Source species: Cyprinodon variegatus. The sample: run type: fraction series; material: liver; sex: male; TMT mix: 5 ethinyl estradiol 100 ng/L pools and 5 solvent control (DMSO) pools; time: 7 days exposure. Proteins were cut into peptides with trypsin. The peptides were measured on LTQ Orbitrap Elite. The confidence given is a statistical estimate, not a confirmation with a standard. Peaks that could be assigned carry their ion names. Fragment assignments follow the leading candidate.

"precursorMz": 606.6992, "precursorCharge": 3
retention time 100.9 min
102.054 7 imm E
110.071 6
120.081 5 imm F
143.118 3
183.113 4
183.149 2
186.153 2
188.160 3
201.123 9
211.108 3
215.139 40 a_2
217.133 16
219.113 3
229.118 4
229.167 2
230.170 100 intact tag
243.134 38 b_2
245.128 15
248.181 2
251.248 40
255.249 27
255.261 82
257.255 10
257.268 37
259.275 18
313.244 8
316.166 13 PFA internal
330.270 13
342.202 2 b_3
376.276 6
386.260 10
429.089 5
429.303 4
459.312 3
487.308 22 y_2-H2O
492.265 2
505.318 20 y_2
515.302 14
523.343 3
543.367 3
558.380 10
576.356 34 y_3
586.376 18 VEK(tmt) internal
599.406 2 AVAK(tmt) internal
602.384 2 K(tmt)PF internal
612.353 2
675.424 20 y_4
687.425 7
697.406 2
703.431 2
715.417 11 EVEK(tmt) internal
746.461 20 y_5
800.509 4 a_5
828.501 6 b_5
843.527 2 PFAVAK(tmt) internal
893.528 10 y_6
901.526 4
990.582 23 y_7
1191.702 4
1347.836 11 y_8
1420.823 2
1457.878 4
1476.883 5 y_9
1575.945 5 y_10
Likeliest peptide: IEVEK(tmt)PFAVAK(tmt)E, 99%
Mods: a TMT 6/10/11-plex tag on K5 and a TMT 6/10/11-plex tag on K11; Calculated mass: 1817.0704 Da; Share of listed intensity explained: 51%; Taxon: Cyprinodon variegatus; Precursor neutral mass: 1817.076 Da